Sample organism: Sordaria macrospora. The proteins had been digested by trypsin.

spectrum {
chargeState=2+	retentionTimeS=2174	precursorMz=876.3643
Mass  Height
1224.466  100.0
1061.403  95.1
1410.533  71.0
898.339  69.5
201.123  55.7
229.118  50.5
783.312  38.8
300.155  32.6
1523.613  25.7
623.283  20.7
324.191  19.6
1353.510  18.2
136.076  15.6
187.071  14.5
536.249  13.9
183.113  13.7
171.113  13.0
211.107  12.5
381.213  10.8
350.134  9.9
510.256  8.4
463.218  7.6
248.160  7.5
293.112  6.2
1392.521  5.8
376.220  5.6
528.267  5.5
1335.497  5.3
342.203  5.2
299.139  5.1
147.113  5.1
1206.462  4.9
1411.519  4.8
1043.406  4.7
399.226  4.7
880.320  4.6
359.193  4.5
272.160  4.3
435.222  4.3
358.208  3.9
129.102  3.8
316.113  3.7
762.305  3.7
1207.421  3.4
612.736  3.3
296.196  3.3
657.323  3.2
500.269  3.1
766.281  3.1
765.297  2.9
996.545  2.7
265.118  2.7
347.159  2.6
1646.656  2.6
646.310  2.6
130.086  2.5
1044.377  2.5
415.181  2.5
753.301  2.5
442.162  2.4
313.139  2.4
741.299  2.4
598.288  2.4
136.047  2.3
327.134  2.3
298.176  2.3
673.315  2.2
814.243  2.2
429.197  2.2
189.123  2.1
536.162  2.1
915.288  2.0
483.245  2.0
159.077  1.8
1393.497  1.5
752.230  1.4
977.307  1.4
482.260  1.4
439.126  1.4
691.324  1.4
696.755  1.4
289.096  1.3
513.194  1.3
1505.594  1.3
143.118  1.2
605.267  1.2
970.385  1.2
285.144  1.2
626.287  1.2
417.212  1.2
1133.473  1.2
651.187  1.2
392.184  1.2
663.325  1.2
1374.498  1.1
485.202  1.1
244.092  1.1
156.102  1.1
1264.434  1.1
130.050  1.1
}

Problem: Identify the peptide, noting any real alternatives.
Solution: {"EVLGEYYDC[Carbamidomethyl]SC[Carbamidomethyl]QTK": "confident"}

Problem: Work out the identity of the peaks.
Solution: {"129.102": "y1-H2O", "130.086": "y1-NH3", "136.076": "imm(Y)", "143.118": "LG-CO internal", "147.113": "y1", "159.077": "GE-CO internal", "171.113": "LG internal", "187.071": "GE internal", "201.123": "a2", "211.107": "b2-H2O", "229.118": "b2", "248.160": "y2", "265.118": "EY-CO internal", "289.096": "C[Carbamidomethyl]Q internal", "293.112": "EY internal", "299.139": "YY-CO internal", "300.155": "LGE internal", "324.191": "b3-H2O", "327.134": "YY internal", "342.203": "b3", "350.134": "GEY internal", "358.208": "y3-H2O", "359.193": "y3-NH3", "376.220": "y3", "381.213": "b4-H2O", "399.226": "b4", "439.126": "YDC[Carbamidomethyl] internal", "442.162": "YYD internal", "463.218": "LGEY internal", "500.269": "a5", "510.256": "b5-H2O", "513.194": "GEYY internal", "528.267": "b5", "536.162": "C[Carbamidomethyl]SC[Carbamidomethyl]Q internal", "536.249": "y4", "605.267": "y5-H2O", "612.736": "y9++", "623.283": "y5", "673.315": "b6-H2O", "691.324": "b6", "753.301": "y12-H2O++", "762.305": "y12++", "765.297": "y6-H2O", "766.281": "y6-NH3", "783.312": "y6", "898.339": "y7", "1044.377": "y8-NH3", "1061.403": "y8", "1206.462": "y9-H2O", "1224.466": "y9", "1335.497": "y10-H2O", "1353.510": "y10", "1392.521": "y11-H2O", "1393.497": "y11-NH3", "1410.533": "y11", "1505.594": "y12-H2O", "1523.613": "y12"}